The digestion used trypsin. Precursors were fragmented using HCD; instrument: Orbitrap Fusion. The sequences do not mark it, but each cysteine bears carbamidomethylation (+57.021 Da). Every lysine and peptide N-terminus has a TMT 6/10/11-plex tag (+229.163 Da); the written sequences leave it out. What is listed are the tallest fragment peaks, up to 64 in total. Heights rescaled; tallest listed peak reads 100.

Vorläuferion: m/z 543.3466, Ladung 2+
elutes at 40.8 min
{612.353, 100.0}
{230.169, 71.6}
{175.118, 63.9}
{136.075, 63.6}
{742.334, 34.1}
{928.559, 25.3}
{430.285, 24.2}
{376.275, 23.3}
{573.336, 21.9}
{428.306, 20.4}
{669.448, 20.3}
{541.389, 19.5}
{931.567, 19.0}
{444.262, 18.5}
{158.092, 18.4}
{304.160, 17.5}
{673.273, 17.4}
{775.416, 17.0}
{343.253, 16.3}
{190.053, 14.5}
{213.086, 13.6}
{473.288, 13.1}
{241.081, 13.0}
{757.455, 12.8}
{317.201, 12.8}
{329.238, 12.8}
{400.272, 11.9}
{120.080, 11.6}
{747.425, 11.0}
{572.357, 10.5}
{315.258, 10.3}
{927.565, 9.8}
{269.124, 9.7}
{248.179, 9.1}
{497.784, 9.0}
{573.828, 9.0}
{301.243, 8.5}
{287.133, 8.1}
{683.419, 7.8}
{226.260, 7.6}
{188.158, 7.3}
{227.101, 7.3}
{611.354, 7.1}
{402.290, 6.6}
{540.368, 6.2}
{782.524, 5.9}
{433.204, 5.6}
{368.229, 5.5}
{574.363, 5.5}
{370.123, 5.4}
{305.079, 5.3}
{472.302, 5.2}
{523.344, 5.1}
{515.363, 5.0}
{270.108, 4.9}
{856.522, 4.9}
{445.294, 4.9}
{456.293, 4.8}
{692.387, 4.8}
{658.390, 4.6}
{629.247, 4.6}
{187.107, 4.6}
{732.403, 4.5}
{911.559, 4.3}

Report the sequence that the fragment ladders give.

The 2+ precursor at m/z 543.3466 corresponds to a neutral mass of 1084.679 Da.

We read the y series from the C-terminus, starting from water plus a proton (19.018):
y1 175.118: +156.100 = R
y2 304.160: +129.042 = E
y 658.390: +354.230 = an unresolved gap
y 757.455: +99.065 = V
End of the y ladder to MH+: 328.23 = V with the terminal +229.16

We read the b series from the N-terminus, starting from a proton (1.007):
b1 329.238: +328.231 = V with the terminal +229.16
b2 428.306: +99.068 = V
b3 541.389: +113.083 = L/I
b4 669.448: +128.059 = Q
b5 782.524: +113.076 = L/I
Remainder from the last b ion to MH+ minus water: 285.15 = possibly E + R, or V + W (order not shown)

This spectrum was matched to VVIQLER, which has a computed mass of 1084.681 Da. The steps do not tell L from I, so the letters chosen there are not shown by the ladders.

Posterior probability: 95%
Fragment ions: tag ion at 230.169, y1 at 175.118, b2 at 428.306, b4 at 669.448, b3 at 541.389, y1-NH3 at 158.092, y2 at 304.160, y6 at 757.455, b1 at 329.238, a1 at 301.243, y2-NH3 at 287.133, b5 at 782.524, y5 at 658.390